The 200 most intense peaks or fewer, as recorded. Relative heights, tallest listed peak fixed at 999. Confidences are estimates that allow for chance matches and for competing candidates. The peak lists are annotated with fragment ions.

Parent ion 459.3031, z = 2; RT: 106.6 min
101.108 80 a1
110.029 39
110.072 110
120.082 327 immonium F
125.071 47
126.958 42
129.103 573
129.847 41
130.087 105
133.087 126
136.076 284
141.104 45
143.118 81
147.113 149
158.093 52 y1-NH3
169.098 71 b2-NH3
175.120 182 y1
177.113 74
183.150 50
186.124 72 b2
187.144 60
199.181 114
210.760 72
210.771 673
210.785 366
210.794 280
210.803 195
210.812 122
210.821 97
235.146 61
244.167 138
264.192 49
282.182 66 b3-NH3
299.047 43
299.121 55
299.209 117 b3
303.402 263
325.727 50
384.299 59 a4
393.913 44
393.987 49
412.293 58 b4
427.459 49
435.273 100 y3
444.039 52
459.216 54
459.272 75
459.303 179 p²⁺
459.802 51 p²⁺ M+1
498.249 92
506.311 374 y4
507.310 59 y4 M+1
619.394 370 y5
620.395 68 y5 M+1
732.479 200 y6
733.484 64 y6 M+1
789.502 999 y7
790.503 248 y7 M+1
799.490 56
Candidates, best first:
#1 KGLIALFR: 99%
Share of listed intensity explained: 44%; Cleavages seen: 6 of 7; Species: Drosophila melanogaster

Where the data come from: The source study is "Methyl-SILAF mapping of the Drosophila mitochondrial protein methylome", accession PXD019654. The sample was prepared from Drosophila melanogaster. The digestion used trypsin. Fragmentation type: HCD.